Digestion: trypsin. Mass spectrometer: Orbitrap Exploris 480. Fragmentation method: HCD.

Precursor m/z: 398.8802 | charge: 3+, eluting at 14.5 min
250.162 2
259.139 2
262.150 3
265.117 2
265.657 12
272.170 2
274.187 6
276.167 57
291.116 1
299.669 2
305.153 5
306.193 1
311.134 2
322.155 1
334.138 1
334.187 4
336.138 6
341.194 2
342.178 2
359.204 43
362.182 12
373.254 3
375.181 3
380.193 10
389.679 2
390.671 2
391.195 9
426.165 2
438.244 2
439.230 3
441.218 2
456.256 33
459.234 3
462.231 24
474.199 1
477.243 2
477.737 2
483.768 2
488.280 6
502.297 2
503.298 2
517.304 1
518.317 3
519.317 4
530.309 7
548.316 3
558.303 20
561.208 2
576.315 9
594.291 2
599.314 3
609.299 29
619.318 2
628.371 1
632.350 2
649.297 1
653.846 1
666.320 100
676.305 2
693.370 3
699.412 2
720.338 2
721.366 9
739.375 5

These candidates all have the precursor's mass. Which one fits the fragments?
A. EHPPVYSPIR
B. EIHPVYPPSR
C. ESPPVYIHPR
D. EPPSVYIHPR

B, that is, EIHPVYPPSR.

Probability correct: 99%
Annotated peaks:
262.150: y2
334.187: internal HPV
341.194: y3-18
342.178: y3-17
359.204: y3
362.182: b3-18
380.193: b3
438.244: y4-18
439.230: y4-17
456.256: y4
459.234: b4-18
477.243: b4
548.316: a5
558.303: b5-18
576.315: b5
619.318: y5
721.366: b6-18
739.375: b6